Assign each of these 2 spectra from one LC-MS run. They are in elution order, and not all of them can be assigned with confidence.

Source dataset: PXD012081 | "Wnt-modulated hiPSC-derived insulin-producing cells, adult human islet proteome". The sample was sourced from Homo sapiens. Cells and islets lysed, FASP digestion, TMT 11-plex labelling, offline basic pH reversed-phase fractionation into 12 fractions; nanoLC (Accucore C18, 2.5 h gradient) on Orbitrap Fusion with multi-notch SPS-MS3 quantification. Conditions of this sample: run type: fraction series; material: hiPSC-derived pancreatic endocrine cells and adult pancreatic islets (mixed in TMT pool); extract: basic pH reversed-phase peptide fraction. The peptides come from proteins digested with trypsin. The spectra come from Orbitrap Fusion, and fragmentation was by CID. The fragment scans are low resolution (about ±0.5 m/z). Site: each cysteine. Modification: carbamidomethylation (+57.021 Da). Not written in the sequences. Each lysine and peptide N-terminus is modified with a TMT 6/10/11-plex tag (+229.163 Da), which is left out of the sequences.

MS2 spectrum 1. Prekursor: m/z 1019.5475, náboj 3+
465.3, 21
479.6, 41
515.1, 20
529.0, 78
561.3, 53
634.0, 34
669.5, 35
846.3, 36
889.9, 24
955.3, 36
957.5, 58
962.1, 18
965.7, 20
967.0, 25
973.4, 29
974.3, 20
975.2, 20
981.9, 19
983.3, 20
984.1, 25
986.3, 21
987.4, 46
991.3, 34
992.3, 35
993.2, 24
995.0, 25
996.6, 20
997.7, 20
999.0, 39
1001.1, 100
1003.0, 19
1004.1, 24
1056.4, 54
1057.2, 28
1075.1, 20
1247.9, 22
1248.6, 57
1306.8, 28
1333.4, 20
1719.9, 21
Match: not identified

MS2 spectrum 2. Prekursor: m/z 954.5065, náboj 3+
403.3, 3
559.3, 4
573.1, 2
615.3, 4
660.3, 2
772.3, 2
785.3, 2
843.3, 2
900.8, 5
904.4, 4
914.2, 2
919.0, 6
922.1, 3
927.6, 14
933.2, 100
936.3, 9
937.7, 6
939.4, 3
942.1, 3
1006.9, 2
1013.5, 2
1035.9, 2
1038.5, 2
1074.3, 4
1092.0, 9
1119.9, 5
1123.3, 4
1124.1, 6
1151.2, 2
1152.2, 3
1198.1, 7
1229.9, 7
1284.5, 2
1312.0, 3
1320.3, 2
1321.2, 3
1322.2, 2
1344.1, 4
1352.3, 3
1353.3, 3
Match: TLDNVAIVEEEKM[Oxidation]EAVPDVER isolated at M+1, almost certain
Matched intensity: 11%
Cleavages seen: 5 of 20
Peak labels:
403.3, 3 = y3
559.3, 4 = b3
573.1, 2 = ?
615.3, 4 = y5
660.3, 2 = ?
772.3, 2 = ?
785.3, 2 = ?
843.3, 2 = ?
900.8, 5 = b12++
904.4, 4 = ?
914.2, 2 = ?
919.0, 6 = ?
922.1, 3 = ?
927.6, 14 = ?
933.2, 100 = ?
936.3, 9 = ?
937.7, 6 = ?
939.4, 3 = ?
942.1, 3 = ?
1006.9, 2 = ?
1013.5, 2 = ?
1035.9, 2 = ?
1038.5, 2 = ?
1074.3, 4 = b15++
1092.0, 9 = ?
1119.9, 5 = ?
1123.3, 4 = ?
1124.1, 6 = ?
1151.2, 2 = ?
1152.2, 3 = ?
1198.1, 7 = ?
1229.9, 7 = b18++
1284.5, 2 = ?
1312.0, 3 = ?
1320.3, 2 = ?
1321.2, 3 = ?
1322.2, 2 = ?
1344.1, 4 = ?
1352.3, 3 = ?
1353.3, 3 = ?